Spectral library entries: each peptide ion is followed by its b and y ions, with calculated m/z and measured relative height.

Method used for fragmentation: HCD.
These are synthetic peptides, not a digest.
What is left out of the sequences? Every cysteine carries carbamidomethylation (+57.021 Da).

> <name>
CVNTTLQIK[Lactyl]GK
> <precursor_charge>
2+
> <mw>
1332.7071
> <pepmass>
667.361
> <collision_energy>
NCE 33
m/z (Th)  rel. int.  annotation
147.113  555  y_1
204.134  372  y_2
404.250  999  y_3
517.334  472  y_4
645.393  279  y_5
758.477  450  y_6
859.525  532  y_7
960.572  308  y_8
1074.615  896  y_9
1173.684  43  y_10
END

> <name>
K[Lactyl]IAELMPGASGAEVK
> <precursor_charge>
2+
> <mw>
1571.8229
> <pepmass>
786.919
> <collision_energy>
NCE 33
m/z (Th)  rel. int.  annotation
147.113  51  y_1
246.181  35  y_2
314.207  284  b_2
375.224  16  y_3
385.245  212  b_3
446.261  27  y_4
503.282  73  y_5
514.287  158  b_4
590.314  95  y_6
627.371  49  b_5
661.352  43  y_7
718.373  53  y_8
758.412  20  b_6
815.426  999  y_9
946.466  293  y_10
1059.550  154  y_11
1188.593  118  y_12
1259.630  410  y_13
1372.714  32  y_14
END

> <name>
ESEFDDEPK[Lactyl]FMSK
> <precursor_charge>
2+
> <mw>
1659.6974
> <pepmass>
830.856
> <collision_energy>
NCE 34
m/z (Th)  rel. int.  annotation
147.113  197  y_1
217.082  136  b_2
234.145  284  y_2
346.124  92  b_3
365.185  169  y_3
405.215  42  y_6^2+
512.254  353  y_4
712.370  63  y_5
809.423  999  y_6
938.465  123  y_7
1053.492  230  y_8
1168.519  306  y_9
1315.588  205  y_10
END